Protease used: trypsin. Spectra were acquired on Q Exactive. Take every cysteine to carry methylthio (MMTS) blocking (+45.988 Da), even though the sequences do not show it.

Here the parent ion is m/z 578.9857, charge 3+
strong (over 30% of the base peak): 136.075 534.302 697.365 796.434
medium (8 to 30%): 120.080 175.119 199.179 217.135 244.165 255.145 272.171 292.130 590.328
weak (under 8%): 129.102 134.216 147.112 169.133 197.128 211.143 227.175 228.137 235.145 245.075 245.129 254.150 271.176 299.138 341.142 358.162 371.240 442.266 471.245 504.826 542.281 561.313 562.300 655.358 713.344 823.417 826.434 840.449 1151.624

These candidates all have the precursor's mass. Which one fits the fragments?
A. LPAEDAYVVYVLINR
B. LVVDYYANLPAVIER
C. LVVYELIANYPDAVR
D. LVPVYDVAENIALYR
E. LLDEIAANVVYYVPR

LLDEIAANVVYYVPR, listed as E.

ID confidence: 99%
Explained peaks:
| m/z | ion |
|---|---|
| 697.37 | y5 |
| 534.30 | y4 |
| 136.08 | Y immonium |
| 796.43 | y6 |
| 175.12 | y1 |
| 199.18 | a2 |
| 272.17 | y2 |
| 255.15 | y2-NH3 |
| 197.13 | int VP |
| 371.24 | y3 |
| 245.08 | int DE |
| 840.45 | b8 |
| 471.25 | b4 |
| 227.18 | b2 |
| 358.16 | int LDE |
| 823.42 | b8-NH3 |
| 1151.62 | y10 |
| 169.13 | int VP-CO |